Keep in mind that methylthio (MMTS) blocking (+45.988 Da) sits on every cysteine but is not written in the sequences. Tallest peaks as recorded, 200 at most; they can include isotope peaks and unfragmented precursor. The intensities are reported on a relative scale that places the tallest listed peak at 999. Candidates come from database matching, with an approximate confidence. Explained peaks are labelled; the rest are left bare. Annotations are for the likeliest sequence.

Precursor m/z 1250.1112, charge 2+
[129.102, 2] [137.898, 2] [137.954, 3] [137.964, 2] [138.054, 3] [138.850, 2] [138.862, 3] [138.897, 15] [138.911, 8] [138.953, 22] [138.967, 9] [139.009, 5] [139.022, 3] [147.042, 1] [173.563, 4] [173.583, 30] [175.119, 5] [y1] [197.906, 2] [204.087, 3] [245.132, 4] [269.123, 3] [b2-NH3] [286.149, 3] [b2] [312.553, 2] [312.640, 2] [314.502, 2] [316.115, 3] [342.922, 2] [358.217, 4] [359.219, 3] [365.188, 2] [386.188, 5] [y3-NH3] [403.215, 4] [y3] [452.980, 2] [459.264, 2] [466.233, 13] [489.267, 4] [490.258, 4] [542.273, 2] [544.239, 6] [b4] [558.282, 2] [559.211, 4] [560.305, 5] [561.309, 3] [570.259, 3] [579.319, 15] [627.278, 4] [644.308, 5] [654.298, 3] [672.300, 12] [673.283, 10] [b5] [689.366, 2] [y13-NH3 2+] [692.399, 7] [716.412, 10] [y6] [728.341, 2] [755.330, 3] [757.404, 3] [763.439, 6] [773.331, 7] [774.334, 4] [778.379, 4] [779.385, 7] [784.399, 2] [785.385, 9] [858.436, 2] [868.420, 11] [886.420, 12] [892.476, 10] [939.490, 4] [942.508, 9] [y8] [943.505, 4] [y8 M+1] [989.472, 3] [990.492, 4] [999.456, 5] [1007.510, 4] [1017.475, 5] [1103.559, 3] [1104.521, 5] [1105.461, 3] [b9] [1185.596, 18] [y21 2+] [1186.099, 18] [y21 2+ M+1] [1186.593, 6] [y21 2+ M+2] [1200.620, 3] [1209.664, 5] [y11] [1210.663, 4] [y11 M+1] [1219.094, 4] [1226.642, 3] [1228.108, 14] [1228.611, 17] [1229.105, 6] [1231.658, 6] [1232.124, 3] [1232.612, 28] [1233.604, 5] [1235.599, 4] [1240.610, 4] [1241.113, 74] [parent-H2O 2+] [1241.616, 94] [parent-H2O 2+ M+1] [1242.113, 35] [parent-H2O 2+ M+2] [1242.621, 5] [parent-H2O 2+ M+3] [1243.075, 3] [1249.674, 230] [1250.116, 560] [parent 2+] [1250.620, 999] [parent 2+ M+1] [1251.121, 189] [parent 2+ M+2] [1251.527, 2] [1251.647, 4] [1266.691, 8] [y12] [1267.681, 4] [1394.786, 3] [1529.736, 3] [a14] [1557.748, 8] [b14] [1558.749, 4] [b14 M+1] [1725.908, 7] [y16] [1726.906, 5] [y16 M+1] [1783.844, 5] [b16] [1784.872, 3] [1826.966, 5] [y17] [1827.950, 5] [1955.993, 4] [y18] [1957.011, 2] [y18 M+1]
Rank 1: EREEETPAYQGPGIPELLSPMR
Probability correct: 0.99
Competing matches: -
PTMs: none; Formula: C108H171N29O37S; Calculated monoisotopic mass: 2498.2111 Da; Error: -1.3 ppm; Matched intensity: 75%; Backbone bonds with an ion: 12 of 21; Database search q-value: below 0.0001; Protein's organism: Mus musculus; Measured neutral mass: 2498.208 Da

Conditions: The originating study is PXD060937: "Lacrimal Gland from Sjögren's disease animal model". Organism(s): Mus musculus. Sample details: material: lacrimal gland; strain: BALB/c; health: healthy control; time: 38 weeks of age; extract: urea lysate, S-Trap tryptic digest. The proteins underwent trypsin digestion. Data were collected with HCD fragmentation on Orbitrap Fusion ETD.